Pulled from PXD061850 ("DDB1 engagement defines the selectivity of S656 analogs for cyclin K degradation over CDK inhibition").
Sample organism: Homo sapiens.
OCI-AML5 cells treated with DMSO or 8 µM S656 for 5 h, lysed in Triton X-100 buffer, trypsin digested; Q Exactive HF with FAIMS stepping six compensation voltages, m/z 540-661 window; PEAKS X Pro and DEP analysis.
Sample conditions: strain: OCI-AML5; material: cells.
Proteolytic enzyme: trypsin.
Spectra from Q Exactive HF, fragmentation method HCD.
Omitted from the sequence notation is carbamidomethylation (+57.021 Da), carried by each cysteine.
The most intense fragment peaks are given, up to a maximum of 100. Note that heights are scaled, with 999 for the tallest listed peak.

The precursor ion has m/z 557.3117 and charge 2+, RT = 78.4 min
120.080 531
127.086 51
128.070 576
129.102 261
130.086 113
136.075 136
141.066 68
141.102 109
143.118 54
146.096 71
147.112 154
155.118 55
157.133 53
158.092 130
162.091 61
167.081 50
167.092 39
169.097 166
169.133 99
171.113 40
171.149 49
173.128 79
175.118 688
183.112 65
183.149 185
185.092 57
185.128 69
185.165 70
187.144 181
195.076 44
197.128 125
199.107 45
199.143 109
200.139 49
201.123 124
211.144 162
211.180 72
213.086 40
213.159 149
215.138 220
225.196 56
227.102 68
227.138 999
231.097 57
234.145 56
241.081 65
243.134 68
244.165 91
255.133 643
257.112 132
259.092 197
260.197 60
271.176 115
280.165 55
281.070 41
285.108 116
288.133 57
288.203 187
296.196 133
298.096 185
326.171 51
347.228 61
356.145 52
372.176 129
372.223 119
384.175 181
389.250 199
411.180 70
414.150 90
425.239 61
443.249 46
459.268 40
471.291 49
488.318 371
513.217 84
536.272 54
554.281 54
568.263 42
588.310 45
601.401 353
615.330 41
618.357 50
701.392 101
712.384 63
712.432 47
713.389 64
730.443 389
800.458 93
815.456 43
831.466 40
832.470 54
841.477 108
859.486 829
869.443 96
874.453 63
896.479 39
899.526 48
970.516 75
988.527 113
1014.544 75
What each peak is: 175.118 (y1+ +R); 288.203 (y2+ +L); 389.250 (y3+ +T); 488.318 (y4+ +V); 601.401 (y5+ +I); 730.443 (y6+ +E); 859.486 (y7+ +E); 988.527 (y8+ +E); 255.133 (b2+ +[Delta:H(2)C(2)]-VE); 384.175 (b3+ +E); 513.217 (b4+ +E); 158.092 (y1-NH3+); 271.176 (y2-NH3+); 372.223 (y3-NH3+); 471.291 (y4-NH3+); 712.432 (y6-H2O+); 841.477 (y7-H2O+); 970.516 (y8-H2O+); 227.138 (a2+); 173.128 (internal VT-CO); 183.112 (internal VT-H2O); 185.165 (internal IV-CO); 187.144 (internal TL-CO); 197.128 (internal TL-H2O); 201.123 (internal VT); 213.159 (internal IV); 215.138 (internal TL); 231.097 (internal EE-CO); 241.081 (internal EE-H2O); 243.134 (internal EI); 259.092 (internal EE); 372.176 (internal EEI); 443.249 (internal EIVT)
Best match: [Delta:H(2)C(2)]-VEEEIVTLR
Est. probability: 85%
Error: +1.0 ppm
Source protein: Tumor protein D54 (TPD52L2, O43399)
Precursor neutral mass: 1112.609 Da